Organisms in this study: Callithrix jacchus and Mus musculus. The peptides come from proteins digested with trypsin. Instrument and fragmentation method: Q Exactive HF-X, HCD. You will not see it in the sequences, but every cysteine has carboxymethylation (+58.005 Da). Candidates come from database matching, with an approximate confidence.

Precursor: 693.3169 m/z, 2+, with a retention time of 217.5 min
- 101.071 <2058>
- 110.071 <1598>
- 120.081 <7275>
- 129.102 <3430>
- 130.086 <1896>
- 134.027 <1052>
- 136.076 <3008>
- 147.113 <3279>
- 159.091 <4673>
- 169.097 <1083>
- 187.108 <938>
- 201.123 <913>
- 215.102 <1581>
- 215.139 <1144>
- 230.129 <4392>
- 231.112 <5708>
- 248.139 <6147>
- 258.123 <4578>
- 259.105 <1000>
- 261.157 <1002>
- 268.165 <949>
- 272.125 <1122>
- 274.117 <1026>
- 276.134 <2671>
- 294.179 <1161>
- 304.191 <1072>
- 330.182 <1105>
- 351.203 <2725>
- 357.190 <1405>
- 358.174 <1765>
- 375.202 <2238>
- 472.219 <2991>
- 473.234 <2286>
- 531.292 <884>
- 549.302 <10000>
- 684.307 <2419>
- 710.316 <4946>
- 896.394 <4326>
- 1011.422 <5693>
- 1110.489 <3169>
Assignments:
* 147.113 = y1
* 294.179 = y2
* 351.203 = y3
* 549.302 = y5
* 710.316 = y6
* 896.394 = y7
* 1011.422 = y8
* 1110.489 = y9
* 276.134 = b2
* 375.202 = b3
* 129.102 = y1-H2O
* 130.086 = y1-NH3
* 531.292 = y5-H2O
* 258.123 = b2-H2O
* 259.105 = b2-NH3
* 357.190 = b3-H2O
* 358.174 = b3-NH3
* 472.219 = b4-H2O
* 101.071 = a1
* 248.139 = a2
* 684.307 = precursor-H2O^2
* 187.108 = int(VD-CO)
* 215.102 = int(VD)
* 120.081 = Imm-F
* 159.091 = Imm-W
ID: QFVDWCPTGFK (99%)
PTMs: only the fixed ones
Monoisotopic mass: 1384.6122 Da
Error: +5.1 ppm
Matched intensity: 75%
Backbone bonds with an ion: 8 of 10
Observed mass: 1384.619 Da